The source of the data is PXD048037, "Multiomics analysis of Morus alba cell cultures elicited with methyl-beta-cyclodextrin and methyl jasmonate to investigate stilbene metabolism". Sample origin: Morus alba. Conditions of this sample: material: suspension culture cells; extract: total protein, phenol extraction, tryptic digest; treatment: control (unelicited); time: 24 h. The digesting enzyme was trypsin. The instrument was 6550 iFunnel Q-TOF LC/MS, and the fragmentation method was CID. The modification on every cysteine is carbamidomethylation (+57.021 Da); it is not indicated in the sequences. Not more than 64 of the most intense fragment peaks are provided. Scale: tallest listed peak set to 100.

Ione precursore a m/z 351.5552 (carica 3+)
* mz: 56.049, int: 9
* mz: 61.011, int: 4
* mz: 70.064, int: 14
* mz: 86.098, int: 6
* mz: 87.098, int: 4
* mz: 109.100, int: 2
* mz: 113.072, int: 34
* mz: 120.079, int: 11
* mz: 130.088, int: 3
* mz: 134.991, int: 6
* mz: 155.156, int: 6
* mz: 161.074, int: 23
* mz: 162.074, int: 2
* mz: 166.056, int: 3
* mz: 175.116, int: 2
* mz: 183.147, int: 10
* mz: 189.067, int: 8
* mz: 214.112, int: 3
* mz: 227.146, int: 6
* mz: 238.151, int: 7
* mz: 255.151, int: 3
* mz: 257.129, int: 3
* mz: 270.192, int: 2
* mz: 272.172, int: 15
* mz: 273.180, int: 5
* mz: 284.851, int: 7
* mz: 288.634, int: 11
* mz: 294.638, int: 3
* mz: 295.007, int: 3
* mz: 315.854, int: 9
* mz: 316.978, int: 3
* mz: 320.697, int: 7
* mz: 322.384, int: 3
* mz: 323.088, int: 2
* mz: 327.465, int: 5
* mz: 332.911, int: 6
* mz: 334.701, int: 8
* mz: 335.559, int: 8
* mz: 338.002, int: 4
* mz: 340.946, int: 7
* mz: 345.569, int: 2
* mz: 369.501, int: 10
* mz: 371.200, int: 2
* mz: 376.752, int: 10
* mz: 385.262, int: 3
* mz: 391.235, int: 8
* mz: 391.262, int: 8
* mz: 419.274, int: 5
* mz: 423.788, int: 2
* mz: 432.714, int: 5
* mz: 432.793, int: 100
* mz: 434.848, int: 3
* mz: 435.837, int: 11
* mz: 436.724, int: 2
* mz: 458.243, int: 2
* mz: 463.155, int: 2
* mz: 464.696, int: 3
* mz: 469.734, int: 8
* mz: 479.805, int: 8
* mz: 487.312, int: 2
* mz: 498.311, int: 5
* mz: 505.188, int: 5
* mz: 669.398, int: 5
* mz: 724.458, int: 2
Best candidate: GMLRPLLPR
Certainty: highly likely
PTMs: none | Theoretical neutral mass: 1051.6325 Da | Matched intensity: 39% | Bond coverage: 5 of 8 | Measured neutral mass: 1051.644 Da | Residues the ladder does not order: L3-L6
Assigned peaks: 70.064 Imm-P | 86.098 Imm-L/I | 161.074 a2 | 175.116 y1 | 189.067 b2 | 272.172 y2 | 334.701 b6²⁺ | 385.262 y3 | 391.235 b7²⁺ | 432.793 y7²⁺ | 498.311 y8²⁺